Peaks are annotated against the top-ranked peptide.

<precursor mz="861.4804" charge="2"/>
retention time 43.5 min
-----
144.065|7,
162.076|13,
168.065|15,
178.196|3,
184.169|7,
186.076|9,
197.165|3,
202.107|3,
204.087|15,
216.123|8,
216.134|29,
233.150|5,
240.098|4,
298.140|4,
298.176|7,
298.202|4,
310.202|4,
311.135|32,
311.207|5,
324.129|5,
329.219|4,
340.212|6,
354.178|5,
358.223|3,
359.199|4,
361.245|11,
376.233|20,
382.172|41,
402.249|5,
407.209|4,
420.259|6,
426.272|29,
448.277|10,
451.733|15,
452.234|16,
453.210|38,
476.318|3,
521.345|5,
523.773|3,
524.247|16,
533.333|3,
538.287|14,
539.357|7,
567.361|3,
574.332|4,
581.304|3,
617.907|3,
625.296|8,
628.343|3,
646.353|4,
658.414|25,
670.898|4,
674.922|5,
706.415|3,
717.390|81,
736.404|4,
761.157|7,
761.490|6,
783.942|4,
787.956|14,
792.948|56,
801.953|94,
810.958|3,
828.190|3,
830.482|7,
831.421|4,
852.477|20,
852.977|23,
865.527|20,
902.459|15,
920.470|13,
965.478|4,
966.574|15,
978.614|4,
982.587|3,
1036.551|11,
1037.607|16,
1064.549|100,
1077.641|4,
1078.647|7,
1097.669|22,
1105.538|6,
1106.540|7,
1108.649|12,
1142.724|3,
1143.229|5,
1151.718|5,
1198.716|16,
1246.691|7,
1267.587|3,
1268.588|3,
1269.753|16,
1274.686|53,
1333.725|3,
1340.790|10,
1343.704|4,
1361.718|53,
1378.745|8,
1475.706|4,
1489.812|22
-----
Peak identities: 216.134 is SK internal; 233.150 is y2; 240.098 is b2; 298.176 is PLS internal; 311.135 is b3; 311.207 is LSK-H2O internal; 329.219 is LSK internal; 354.178 is a4; 361.245 is y3; 382.172 is b4; 426.272 is PLSK internal; 448.277 is y4; 453.210 is b5; 523.773 is b11-H2O²⁺; 524.247 is b6; 539.357 is PLSKL internal; 581.304 is b12²⁺; 625.296 is b7; 658.414 is y6; 670.898 is y13²⁺; 706.415 is y14²⁺; 736.404 is b15-H2O²⁺; 792.948 is b16-H2O²⁺; 801.953 is b16²⁺; 852.477 is precursor-H2O²⁺; 852.977 is precursor-H2O²⁺+i; 965.478 is b10; 1036.551 is a11; 1064.549 is b11; 1097.669 is y10; 1198.716 is y11; 1246.691 is a13; 1269.753 is y12; 1274.686 is b13; 1333.725 is a14; 1340.790 is y13; 1343.704 is b14-H2O; 1361.718 is b14; 1489.812 is b15
Top hit: [Gln->pyro-Glu]-QQAAAATPRSVPLSKLT
How sure: 99%
Mods: cyclisation to pyroglutamate on the N-terminus | Bond coverage: 13 of 16 | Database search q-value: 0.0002 | Protein match: 2-oxoglutarate dehydrogenase, mitochondrial (LOC112275989, A0A2K1IIE6) | Order not shown by the fragments: Q1-Q2, P8-S10

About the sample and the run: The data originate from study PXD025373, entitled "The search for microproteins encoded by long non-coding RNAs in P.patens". Taxonomy: Physcomitrium patens. Conditions of this sample: material: gametophore; extract: endogenous peptides. Digestion: none; peptides measured without protease treatment. The spectra come from Q Exactive HF, and fragmentation was by HCD.